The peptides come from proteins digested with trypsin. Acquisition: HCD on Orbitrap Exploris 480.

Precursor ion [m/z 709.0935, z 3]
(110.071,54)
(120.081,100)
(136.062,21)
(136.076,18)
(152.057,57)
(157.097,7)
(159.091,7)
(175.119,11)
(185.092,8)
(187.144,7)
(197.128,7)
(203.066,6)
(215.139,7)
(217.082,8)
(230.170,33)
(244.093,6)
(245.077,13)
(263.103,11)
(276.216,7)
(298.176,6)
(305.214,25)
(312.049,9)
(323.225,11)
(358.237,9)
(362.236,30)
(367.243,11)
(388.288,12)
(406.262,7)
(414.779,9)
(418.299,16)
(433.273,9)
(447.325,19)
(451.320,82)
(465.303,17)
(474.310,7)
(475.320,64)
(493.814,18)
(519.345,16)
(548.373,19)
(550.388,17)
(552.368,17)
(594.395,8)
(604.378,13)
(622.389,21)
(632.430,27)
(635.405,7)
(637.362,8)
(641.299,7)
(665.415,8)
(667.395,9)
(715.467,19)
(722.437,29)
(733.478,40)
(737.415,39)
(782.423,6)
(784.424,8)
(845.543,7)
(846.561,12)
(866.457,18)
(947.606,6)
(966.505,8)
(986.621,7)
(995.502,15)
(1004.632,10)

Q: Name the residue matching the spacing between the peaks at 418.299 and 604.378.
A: A residue mass of 186.079, that of tryptophan (W), matches the observed gap of 186.079.

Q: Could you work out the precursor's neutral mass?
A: The calculation (m/z − 1.00728) × 3 returns 2124.259 Da.

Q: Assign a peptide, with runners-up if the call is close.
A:
- (tmtpro)-LWPTLHLDPLSPK(tmtpro), confident

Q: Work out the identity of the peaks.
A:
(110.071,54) H immonium
(120.081,100) ?
(136.062,21) ?
(136.076,18) ?
(152.057,57) ?
(157.097,7) ?
(159.091,7) W immonium
(175.119,11) ?
(185.092,8) ?
(187.144,7) ?
(197.128,7) ?
(203.066,6) ?
(215.139,7) ?
(217.082,8) ?
(230.170,33) ?
(244.093,6) ?
(245.077,13) ?
(263.103,11) ?
(276.216,7) ?
(298.176,6) ?
(305.214,25) whole tag
(312.049,9) ?
(323.225,11) ?
(358.237,9) ?
(362.236,30) ?
(367.243,11) ?
(388.288,12) ?
(406.262,7) ?
(414.779,9) ?
(418.299,16) b1+
(433.273,9) ?
(447.325,19) ?
(451.320,82) y1+
(465.303,17) ?
(474.310,7) ?
(475.320,64) ?
(493.814,18) ?
(519.345,16) ?
(548.373,19) y2+
(550.388,17) ?
(552.368,17) ?
(594.395,8) ?
(604.378,13) b2+
(622.389,21) ?
(632.430,27) ?
(635.405,7) y3+
(637.362,8) ?
(641.299,7) ?
(665.415,8) ?
(667.395,9) ?
(715.467,19) ?
(722.437,29) ?
(733.478,40) ?
(737.415,39) ?
(782.423,6) ?
(784.424,8) ?
(845.543,7) y5+
(846.561,12) ?
(866.457,18) ?
(947.606,6) ?
(966.505,8) ?
(986.621,7) ?
(995.502,15) ?
(1004.632,10) ?